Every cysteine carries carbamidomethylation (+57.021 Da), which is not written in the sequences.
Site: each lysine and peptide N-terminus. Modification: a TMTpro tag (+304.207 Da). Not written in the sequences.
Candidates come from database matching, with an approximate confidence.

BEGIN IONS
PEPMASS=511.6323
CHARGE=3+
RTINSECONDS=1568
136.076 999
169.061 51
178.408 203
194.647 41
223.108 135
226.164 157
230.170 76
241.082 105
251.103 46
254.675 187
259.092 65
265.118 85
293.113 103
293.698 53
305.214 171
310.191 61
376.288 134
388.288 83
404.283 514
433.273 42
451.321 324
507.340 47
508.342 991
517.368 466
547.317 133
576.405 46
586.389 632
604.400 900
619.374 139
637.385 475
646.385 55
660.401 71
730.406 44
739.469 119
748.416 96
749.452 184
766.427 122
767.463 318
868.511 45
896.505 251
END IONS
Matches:
1) VISYEEGK, probability 0.99
Bonds covered: 7 of 7
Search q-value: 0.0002
Protein match: GTP-binding protein Rheb (RHEB, Q15382)
Species: Homo sapiens
Ion assignments: 136.076 = imm Y, 508.342 = y2+, 604.400 = b3+, 586.389 = b3-H2O+, 404.283 = b1+, 637.385 = y3+, 517.368 = b2+, 451.321 = y1+, 767.463 = b4+, 896.505 = b5+, 254.675 = y2++, 749.452 = b4-H2O+, 305.214 = cleaved tag, 226.164 = y1++, 619.374 = y3-H2O+, 223.108 = SY-CO internal, 376.288 = a1+, 766.427 = y4+, 739.469 = a4+, 241.082 = EE-H2O internal, 293.113 = YE internal, 748.416 = y4-H2O+, 265.118 = YE-CO internal, 259.092 = EE internal, 310.191 = y3-H2O++, 576.405 = a3+, 251.103 = SY internal, 868.511 = a5+

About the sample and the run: The analysed material came from Homo sapiens. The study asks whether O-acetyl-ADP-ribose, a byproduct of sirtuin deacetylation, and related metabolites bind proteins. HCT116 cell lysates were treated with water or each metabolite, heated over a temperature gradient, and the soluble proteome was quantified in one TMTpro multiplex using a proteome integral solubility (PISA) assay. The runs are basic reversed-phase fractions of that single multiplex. The digesting enzyme was trypsin. The peptide ions were fragmented by HCD; the mass spectrometer was Orbitrap Fusion Lumos.